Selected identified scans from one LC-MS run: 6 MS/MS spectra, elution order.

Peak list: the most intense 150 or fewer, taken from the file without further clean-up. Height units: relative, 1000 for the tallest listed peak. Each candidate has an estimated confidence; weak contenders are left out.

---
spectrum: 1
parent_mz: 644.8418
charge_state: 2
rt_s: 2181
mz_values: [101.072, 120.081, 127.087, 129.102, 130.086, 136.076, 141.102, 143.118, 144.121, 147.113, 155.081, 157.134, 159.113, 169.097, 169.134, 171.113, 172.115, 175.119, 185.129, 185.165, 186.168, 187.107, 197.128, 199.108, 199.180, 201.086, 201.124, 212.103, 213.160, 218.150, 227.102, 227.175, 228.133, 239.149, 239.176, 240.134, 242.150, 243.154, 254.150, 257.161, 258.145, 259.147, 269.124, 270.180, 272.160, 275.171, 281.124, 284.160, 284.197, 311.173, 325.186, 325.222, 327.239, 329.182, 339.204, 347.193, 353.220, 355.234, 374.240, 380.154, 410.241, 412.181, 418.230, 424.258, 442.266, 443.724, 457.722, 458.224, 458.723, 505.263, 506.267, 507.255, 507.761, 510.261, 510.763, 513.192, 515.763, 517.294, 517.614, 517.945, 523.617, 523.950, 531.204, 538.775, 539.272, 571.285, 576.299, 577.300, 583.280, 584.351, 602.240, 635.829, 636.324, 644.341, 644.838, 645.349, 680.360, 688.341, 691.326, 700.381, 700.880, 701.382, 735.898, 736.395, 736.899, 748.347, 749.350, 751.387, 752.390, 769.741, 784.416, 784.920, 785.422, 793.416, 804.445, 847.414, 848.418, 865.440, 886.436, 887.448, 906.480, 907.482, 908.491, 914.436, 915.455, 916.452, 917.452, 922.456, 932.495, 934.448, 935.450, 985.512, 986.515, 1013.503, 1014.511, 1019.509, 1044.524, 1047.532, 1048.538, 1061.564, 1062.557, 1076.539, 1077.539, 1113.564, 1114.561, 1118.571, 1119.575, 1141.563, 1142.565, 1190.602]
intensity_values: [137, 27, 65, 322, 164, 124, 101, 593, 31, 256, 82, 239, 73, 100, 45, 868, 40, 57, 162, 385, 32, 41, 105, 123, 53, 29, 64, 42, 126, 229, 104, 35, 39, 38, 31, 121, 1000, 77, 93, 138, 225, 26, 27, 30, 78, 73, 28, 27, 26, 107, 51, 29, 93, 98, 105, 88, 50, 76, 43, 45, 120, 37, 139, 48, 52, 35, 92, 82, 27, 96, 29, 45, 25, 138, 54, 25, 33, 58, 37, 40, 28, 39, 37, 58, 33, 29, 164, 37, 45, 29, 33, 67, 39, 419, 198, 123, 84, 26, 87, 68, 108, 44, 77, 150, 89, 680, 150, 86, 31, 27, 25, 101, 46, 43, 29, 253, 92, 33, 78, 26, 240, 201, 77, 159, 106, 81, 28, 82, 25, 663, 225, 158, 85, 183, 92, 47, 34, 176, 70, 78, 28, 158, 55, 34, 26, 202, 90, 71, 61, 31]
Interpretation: AVALSVGDASAEAK 0.99
Elemental formula: C54H93N15O21; Calculated mass: 1287.6670 Da; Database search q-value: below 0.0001
Ions assigned: 242.150 b3, 171.113 b2, 748.347 y8, 934.448 y10, 143.118 a2, 129.102 y1-H2O, 147.113 y1, 847.414 y9, 157.134 AL-CO internal, 218.150 y2, 935.450 y10 iso1, 1118.571 y12, 644.838 precursor++, 1047.532 y11, 130.086 y1-NH3, 576.299 y6, 185.129 AL internal, 749.350 y8 iso1, 418.230 y4, 169.097 SV-H2O internal, 329.182 y3-H2O, 505.263 y5, 327.239 a4, 254.150 ALS-H2O internal, 848.418 y9 iso1, 1119.575 y12 iso1, 347.193 y3, 691.326 y7, 272.160 ALS internal, 243.154 b3 iso1, 355.234 b4, 159.113 SV-CO internal, 1048.538 y11 iso1, 201.124 y2-NH3, 442.266 b5, 424.258 b5-H2O, 187.107 SV internal, 172.115 b2 iso1, 577.300 y6 iso1, 144.121 a2 iso1, 506.267 y5 iso1, 201.086 AE internal, 284.197 VAL internal, 784.416 b9

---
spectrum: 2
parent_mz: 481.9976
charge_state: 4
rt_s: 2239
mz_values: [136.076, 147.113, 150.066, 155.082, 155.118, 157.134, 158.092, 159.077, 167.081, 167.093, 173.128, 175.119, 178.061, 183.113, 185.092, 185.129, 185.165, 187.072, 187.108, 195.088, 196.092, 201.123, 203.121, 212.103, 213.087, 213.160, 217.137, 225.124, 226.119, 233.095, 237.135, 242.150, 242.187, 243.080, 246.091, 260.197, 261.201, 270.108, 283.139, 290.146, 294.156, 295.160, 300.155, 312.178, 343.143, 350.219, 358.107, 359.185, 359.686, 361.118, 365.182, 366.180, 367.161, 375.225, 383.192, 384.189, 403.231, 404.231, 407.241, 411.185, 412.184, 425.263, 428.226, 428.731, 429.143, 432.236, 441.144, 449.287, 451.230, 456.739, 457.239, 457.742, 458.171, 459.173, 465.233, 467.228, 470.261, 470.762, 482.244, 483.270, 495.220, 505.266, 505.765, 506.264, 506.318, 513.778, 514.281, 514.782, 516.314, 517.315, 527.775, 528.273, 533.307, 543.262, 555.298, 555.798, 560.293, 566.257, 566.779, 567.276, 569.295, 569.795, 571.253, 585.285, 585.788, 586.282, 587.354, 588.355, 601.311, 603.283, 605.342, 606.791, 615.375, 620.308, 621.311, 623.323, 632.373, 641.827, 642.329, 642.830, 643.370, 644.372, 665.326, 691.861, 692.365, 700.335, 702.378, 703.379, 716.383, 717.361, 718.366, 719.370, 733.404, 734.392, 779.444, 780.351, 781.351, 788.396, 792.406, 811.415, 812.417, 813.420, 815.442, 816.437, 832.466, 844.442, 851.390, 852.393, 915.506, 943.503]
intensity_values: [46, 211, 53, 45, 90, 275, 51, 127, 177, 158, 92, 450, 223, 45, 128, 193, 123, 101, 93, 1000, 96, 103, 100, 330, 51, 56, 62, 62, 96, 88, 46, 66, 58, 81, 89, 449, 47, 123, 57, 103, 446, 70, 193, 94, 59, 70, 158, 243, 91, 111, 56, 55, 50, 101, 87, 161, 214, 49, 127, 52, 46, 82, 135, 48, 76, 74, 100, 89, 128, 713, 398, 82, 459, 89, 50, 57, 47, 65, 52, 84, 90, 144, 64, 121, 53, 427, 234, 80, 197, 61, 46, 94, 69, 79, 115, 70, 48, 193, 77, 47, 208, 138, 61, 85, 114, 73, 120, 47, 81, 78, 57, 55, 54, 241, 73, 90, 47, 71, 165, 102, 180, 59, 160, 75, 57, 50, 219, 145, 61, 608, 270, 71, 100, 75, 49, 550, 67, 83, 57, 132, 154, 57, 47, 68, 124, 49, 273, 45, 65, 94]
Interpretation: GHVIVHPDGPQAPNMDLK 0.99
Elemental formula: C84H133N25O25S; Calculated mass: 1923.9625 Da; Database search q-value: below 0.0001
Ions assigned: 195.088 b2, 456.739 b9++, 717.361 y6, 458.171 PNMD internal, 260.197 y2, 294.156 b3, 457.239 b9++ iso1, 718.366 y6 iso1, 359.185 y6++, 620.308 y5, 147.113 y1, 569.295 b11++, 566.257 PDGPQA internal, 643.370 b6, 642.329 precursor+++, 167.093 a2, 505.266 b10++, 569.795 b11++ iso1, 428.226 b8++, 407.241 b4, 270.108 PDG internal, 361.118 NMD internal, 375.225 y3, 196.092 b2 iso1, 359.686 y6++ iso1, 495.220 PDGPQ internal, 623.323 y17+++, 449.287 HVIV internal, 459.173 PNMD internal iso1, 788.396 y7, 457.742 b9++ iso2, 603.283 y5-NH3, 621.311 y5 iso1, 719.370 y6 iso2, 295.160 b3 iso1, 350.219 HVI internal, 505.765 b10++ iso1, 571.253 PNMDL internal, 343.143 PNM internal, 644.372 b6 iso1, 242.187 y2-H2O, 283.139 GPQ internal, 615.375 a6, 700.335 y6-NH3, 367.161 PDGP internal, 428.731 b8++ iso1, 560.293 b11-H2O++, 261.201 y2 iso1

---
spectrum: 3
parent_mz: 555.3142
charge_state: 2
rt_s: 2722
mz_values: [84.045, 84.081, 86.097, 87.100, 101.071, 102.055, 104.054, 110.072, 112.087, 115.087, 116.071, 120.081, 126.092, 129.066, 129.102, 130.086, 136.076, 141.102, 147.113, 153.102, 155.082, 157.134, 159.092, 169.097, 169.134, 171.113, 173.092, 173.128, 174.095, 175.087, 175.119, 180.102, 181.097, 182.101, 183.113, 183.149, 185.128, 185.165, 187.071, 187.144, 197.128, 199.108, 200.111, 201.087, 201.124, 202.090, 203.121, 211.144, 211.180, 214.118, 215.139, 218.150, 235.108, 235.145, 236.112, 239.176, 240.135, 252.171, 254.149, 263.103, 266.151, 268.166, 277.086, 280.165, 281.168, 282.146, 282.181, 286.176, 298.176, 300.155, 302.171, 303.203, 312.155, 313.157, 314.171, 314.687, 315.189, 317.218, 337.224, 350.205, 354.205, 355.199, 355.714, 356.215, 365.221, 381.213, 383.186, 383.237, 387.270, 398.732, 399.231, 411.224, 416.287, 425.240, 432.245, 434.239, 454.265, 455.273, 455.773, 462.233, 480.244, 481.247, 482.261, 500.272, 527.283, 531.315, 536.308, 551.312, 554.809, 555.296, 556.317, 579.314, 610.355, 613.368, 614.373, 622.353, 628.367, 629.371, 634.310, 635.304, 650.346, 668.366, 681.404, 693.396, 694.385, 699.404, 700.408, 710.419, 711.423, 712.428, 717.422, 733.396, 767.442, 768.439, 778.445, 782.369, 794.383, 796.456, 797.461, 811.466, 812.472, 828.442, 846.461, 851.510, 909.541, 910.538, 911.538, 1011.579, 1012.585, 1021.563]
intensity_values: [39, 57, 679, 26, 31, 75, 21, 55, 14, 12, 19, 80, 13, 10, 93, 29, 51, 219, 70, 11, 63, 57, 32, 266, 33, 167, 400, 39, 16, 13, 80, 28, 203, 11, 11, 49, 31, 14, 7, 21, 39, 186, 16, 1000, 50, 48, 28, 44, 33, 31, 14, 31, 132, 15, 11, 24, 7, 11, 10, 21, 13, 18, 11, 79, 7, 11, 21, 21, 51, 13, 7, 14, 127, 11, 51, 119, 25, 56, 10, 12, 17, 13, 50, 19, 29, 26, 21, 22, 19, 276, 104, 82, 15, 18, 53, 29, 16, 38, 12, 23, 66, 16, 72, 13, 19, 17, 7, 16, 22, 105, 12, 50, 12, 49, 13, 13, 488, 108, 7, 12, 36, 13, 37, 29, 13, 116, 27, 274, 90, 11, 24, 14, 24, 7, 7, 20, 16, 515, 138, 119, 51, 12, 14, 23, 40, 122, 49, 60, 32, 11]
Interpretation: AELPAPVDVAK 0.99
Elemental formula: C50H84N12O16; Calculated mass: 1108.6128 Da; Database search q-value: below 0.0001
Ions assigned: 201.087 b2, 86.097 immonium L/I, 796.456 y8, 628.367 y6, 173.092 a2, 398.732 y8++, 169.097 PA internal, 141.102 PA-CO internal, 171.113 VA internal, 797.461 y8 iso1, 312.155 PVD internal, 314.687 y6++, 699.404 y7, 629.371 y6 iso1, 399.231 y8++ iso1, 129.102 y1-H2O, 411.224 b4, 102.055 immonium E, 482.261 b5, 147.113 y1, 480.244 PAPVD internal, 84.081 immonium K-NH3, 317.218 y3, 432.245 y4, 314.171 b3, 201.124 y2-NH3, 579.314 b6, 183.149 LP-CO internal, 202.090 b2 iso1, 211.144 LP internal, 909.541 y9, 197.128 PV internal, 84.045 immonium E-H2O, 455.273 y9++, 169.134 PV-CO internal, 218.150 y2, 365.221 PAPV internal, 130.086 y1-NH3, 700.408 y7 iso1, 87.100 immonium L/I iso1, 315.189 y6++ iso1, 286.176 a3, 282.181 LPA internal, 268.166 APV internal, 531.315 y5, 454.265 a5, 481.247 PAPVD internal iso1, 174.095 a2 iso1, 266.151 PAP internal, 610.355 y6-H2O, 350.205 y7++, 455.773 y9++ iso1, 313.157 PVD internal iso1, 1021.563 y10-NH3, 778.445 y8-H2O

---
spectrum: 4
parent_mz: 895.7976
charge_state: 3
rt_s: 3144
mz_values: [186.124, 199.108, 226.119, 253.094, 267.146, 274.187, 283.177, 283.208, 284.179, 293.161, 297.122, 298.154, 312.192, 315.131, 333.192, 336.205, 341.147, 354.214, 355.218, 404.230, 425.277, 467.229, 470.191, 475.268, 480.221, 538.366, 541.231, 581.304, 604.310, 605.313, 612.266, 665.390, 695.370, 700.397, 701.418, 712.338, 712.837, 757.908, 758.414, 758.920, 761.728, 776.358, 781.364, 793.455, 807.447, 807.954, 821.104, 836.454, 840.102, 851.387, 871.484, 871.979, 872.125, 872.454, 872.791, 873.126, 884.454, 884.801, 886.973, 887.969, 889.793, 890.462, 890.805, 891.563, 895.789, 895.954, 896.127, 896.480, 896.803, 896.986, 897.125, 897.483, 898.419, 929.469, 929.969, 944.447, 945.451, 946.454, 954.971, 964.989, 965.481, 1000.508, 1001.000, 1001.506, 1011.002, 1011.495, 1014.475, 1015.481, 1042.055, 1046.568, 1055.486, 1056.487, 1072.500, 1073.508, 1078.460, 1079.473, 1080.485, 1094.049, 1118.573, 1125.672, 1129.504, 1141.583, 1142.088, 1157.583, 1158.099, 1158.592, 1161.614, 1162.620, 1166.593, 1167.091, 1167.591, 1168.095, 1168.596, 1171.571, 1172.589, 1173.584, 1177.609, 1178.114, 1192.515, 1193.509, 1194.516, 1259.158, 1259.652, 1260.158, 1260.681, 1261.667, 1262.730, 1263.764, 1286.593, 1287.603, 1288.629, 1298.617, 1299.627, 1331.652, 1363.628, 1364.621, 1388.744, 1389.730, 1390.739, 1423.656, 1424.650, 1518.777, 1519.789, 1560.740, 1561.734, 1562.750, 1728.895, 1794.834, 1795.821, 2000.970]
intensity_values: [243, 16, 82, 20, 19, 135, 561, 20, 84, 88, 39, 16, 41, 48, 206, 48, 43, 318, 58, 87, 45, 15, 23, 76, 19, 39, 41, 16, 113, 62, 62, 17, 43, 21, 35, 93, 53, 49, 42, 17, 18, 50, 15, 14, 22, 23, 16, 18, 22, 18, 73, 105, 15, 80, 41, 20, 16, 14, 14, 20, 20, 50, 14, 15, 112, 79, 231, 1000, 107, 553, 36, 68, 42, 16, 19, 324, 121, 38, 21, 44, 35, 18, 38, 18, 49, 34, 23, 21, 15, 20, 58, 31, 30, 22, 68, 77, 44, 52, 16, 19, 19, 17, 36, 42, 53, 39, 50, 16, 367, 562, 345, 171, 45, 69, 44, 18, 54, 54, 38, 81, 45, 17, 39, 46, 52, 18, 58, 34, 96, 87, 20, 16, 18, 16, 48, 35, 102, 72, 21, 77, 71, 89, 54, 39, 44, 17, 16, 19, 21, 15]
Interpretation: APGKPTLLLYAHHDVQPAGDEAAWK 0.98
Elemental formula: C123H185N33O35; Calculated mass: 2684.3711 Da; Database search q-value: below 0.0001
Ions assigned: 1167.091 y21++ iso1, 283.177 PGK internal, 1166.593 y21++, 1167.591 y21++ iso2, 944.447 y9, 354.214 b4, 186.124 GK internal, 333.192 y2, 1168.095 y21++ iso3, 945.451 y9 iso1, 604.310 y5, 871.979 b16++ iso1, 1286.593 y12, 712.338 y13++, 1287.603 y12 iso1, 404.230 y3, 284.179 PGK internal iso1, 226.119 b3, 1423.656 y13, 475.268 y4, 871.484 b16++, 1424.650 y13 iso1, 1171.571 y11, 605.313 y5 iso1, 1055.486 y10-NH3, 1262.730 b12, 355.218 b4 iso1, 712.837 y13++ iso1, 776.358 y7, 1011.002 y18++, 757.908 b14++, 336.205 b4-H2O, 1260.158 y23++ iso2, 425.277 PTLL internal, 1561.734 y14 iso1, 341.147 PAGD internal, 758.414 b14++ iso1, 1157.583 y21-H2O++, 312.192 PTL internal, 541.231 PAGDEA internal, 1560.740 y14, 1259.652 y23++ iso1, 946.454 y9 iso2, 1142.088 b22++ iso1, 1011.495 y18++ iso1, 1056.487 y10-NH3 iso1, 1072.500 y10, 470.191 PAGDE internal, 807.954 b15++ iso1, 807.447 b15++, 1073.508 y10 iso1, 700.397 b13++, 253.094 HD internal, 889.793 precursor-H2O+++, 480.221 HDVQ internal, 1794.834 y16, 1125.672 b11, 1141.583 b22++, 758.920 b14++ iso2, 1259.158 y23++, 1562.750 y14 iso2, 665.390 b7, 199.108 PT internal, 872.125 y24+++, 891.563 b9

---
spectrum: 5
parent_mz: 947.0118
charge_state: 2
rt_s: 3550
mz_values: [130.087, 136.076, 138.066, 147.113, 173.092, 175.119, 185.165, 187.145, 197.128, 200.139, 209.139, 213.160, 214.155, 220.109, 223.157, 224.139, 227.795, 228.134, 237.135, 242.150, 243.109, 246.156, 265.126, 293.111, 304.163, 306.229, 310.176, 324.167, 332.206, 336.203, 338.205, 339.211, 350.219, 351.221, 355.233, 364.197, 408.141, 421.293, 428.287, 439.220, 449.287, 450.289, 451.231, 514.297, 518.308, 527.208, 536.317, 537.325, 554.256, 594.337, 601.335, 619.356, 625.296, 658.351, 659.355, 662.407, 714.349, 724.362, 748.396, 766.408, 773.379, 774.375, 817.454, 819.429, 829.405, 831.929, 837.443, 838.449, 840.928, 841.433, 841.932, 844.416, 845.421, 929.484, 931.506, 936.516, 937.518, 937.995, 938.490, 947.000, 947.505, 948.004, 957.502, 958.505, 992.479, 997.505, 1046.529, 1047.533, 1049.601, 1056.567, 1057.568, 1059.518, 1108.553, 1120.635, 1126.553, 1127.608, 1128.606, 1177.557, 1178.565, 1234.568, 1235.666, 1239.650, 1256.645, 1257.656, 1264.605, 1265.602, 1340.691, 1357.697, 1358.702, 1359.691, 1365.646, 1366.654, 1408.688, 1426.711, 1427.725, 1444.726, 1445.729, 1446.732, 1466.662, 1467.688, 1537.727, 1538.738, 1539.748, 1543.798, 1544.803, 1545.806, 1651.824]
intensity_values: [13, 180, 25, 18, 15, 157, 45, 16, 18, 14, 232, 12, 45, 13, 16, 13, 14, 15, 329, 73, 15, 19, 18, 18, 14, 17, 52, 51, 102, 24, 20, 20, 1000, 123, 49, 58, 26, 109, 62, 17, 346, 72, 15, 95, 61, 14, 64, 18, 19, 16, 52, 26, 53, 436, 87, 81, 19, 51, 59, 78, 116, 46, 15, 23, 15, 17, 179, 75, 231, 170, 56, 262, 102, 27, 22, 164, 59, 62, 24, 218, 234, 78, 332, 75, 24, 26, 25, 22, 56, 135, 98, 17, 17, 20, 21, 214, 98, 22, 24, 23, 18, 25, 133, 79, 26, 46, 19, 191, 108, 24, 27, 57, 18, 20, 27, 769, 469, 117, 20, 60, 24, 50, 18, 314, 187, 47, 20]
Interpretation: LVHVSTEAVLADGSPLER 0.99
Elemental formula: C82H137N23O28; Calculated mass: 1892.0003 Da; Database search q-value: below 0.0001
Ions assigned: 350.219 b3, 1444.726 y14, 1445.729 y14 iso1, 658.351 y6, 449.287 b4, 957.502 y9, 237.135 VH internal, 1543.798 y15, 844.416 y8, 209.139 VH-CO internal, 840.928 y16++, 1127.608 y11, 1357.697 y13, 1544.803 y15 iso1, 837.443 b8, 841.433 y16++ iso1, 936.516 b9, 175.119 y1, 1056.567 y10, 1256.645 y12, 351.221 b3 iso1, 1446.732 y14 iso2, 773.379 y7, 421.293 a4, 1358.702 y13 iso1, 332.206 b3-H2O, 845.421 y8 iso1, 1057.568 y10 iso1, 1128.606 y11 iso1, 514.297 y4, 659.355 y6 iso1, 1257.656 y12 iso1, 766.408 b7, 838.449 b8 iso1, 958.505 y9 iso1, 450.289 b4 iso1, 536.317 b5, 937.995 precursor-H2O++, 518.308 b5-H2O, 937.518 b9 iso1, 748.396 b7-H2O, 841.932 y16++ iso2, 1049.601 b10, 601.335 y5, 324.167 HVS internal, 355.233 AVLA internal, 1545.806 y15 iso2, 774.375 y7 iso1, 185.165 a2, 1427.725 y14-H2O iso1, 619.356 b6-H2O, 336.203 VHV internal, 938.490 precursor-H2O++ iso1, 819.429 b8-H2O, 1426.711 y14-H2O, 1120.635 b11, 714.349 y14-NH3++, 1235.666 b12, 831.929 y16-H2O++, 304.163 y2, 213.160 b2
Likely interfering peptide: YEDFTLEGYDPHPAIK, charge 2, m/z 947.95; its peaks: 147.113 y1, 293.111 b2, 408.141 b3, 428.287 y4, 997.505 y9, 1126.553 y10, 1340.691 y12

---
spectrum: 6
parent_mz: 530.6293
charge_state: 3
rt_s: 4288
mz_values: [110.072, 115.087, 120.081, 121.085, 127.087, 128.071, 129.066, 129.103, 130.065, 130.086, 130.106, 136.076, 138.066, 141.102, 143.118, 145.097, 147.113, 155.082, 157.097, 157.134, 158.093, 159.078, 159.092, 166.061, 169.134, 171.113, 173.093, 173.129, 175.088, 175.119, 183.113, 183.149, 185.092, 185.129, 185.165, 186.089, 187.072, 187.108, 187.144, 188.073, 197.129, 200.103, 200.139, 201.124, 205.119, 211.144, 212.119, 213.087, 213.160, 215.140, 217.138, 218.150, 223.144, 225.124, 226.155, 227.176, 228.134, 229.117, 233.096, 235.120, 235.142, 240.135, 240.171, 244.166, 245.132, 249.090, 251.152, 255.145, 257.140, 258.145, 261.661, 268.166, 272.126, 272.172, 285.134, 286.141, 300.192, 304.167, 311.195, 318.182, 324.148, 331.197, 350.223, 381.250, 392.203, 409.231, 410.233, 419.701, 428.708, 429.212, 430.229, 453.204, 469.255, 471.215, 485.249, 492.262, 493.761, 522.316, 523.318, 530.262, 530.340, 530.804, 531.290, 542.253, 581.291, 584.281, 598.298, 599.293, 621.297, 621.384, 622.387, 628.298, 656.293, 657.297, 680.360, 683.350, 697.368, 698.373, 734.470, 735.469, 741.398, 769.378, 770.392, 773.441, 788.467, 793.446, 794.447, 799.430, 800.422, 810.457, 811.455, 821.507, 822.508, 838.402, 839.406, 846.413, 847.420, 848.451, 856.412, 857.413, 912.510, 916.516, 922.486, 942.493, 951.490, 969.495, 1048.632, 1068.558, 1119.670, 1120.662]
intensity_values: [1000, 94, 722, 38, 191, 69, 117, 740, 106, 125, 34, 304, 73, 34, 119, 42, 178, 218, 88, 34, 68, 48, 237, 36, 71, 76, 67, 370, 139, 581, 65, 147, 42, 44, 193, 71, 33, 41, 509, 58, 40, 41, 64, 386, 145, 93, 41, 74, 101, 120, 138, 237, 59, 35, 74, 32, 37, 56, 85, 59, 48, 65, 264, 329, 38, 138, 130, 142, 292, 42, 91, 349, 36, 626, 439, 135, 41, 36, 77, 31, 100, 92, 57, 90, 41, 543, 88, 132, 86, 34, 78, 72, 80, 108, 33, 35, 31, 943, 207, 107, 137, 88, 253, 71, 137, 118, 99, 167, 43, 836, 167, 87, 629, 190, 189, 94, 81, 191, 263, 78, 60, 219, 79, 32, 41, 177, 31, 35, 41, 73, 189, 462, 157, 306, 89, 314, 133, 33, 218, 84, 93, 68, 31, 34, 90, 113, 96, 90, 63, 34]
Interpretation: HFWAGGISLVLHPR 0.99
Elemental formula: C76H112N22O16; Calculated mass: 1588.8627 Da; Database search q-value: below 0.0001
Ions assigned: 110.072 immonium H, 522.316 y4, 621.384 y5, 120.081 immonium F, 656.293 b6, 272.172 y2, 175.119 y1, 409.231 y3, 821.507 y7, 285.134 b2, 201.124 IS internal, 173.129 IS-CO internal, 838.402 b8-H2O, 257.140 a2, 734.470 y6, 159.092 immonium W, 769.378 b7, 856.412 b8, 523.318 y4 iso1, 185.165 LV-CO internal, 657.297 b6 iso1, 622.387 y5 iso1, 822.508 y7 iso1, 205.119 y3++, 255.145 y2-NH3, 286.141 b2 iso1, 419.701 b8-H2O++, 251.152 LH internal, 143.118 GI-CO internal, 129.066 AG internal, 969.495 b9, 471.215 b3, 213.160 LV internal, 1048.632 y10, 261.661 y4++, 951.490 b9-H2O, 1068.558 b10, 839.406 b8-H2O iso1, 410.233 y3 iso1, 628.298 a6, 428.708 b8++, 857.413 b8 iso1, 735.469 y6 iso1, 311.195 y5++, 171.113 GI internal, 453.204 b3-H2O, 186.089 AGG internal, 542.253 b4, 158.093 y1-NH3, 183.113 IS-H2O internal, 240.135 GIS-H2O internal, 1119.670 y11, 235.120 HP internal, 258.145 GIS internal, 392.203 y3-NH3, 300.192 SLV internal, 121.085 immonium F iso1, 228.134 GGI internal, 429.212 b8++ iso1, 485.249 b9++

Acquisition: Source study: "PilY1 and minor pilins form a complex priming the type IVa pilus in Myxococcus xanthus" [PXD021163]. The specimen is from Myxococcus xanthus DK 1622. Conditions of this sample: strain: DK1622 derivative. Peptides were generated by digestion with trypsin. Source instrument: Q Exactive.